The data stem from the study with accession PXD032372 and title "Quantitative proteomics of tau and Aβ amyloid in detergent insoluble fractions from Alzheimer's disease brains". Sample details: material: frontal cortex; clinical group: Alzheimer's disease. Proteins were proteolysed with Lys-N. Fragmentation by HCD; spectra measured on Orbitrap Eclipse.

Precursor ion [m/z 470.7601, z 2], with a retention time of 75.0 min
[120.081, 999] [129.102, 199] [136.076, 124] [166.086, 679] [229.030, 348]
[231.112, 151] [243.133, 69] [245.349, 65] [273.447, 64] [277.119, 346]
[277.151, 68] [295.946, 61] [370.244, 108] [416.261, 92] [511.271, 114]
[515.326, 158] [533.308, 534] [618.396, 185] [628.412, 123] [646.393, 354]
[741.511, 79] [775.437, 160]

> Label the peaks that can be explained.
- y1, 166.086
- b4, 370.244
- b5, 533.308
- b6, 646.393
- b7, 775.437
- y2-H2O, 277.119
- a6, 618.396
- internal IE, 243.133
- immonium F, 120.081
- immonium Y, 136.076

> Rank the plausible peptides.
KGIAYIEF
Probability: 99%

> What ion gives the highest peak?
That peak, m/z 120.081, is immonium F: the immonium ion of phenylalanine.

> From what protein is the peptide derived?
Nucleolin (NCL, P19338), residues 429 to 436.

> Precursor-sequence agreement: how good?
The computed m/z is 470.7606; the error is therefore -1.0 ppm.